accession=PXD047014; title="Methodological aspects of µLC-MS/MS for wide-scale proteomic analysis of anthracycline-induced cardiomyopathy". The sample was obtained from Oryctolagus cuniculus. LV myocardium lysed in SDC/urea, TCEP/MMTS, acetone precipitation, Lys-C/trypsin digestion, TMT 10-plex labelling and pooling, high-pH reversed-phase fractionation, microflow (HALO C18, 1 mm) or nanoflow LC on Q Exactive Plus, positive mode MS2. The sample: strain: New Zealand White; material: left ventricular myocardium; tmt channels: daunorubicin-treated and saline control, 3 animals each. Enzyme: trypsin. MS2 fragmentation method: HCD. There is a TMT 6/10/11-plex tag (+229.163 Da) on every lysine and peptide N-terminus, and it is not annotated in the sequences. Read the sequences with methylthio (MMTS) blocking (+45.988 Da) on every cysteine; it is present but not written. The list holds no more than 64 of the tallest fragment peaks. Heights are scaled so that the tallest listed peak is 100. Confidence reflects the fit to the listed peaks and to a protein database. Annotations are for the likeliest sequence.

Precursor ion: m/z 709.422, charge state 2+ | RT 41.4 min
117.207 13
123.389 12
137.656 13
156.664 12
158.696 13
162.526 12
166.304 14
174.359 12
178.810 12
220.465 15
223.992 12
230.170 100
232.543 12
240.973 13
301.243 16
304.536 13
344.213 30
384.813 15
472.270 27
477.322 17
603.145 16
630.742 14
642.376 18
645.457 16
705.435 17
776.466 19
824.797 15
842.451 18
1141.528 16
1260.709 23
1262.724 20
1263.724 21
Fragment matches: 477.322 y2 +TK, 705.435 y4 +EV, 776.466 y5 +A, 344.213 b1 +N, 472.270 b2 +Q, 642.376 b4 +VA, 842.451 b6 +AE, 230.170 cleaved tag
Sequence: NQVAAEVTK (strong, 90%)
PTMs: only the fixed ones
Bond coverage: 6 of 8
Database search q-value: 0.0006
Organism: Oryctolagus cuniculus
Precursor neutral mass: 1416.829 Da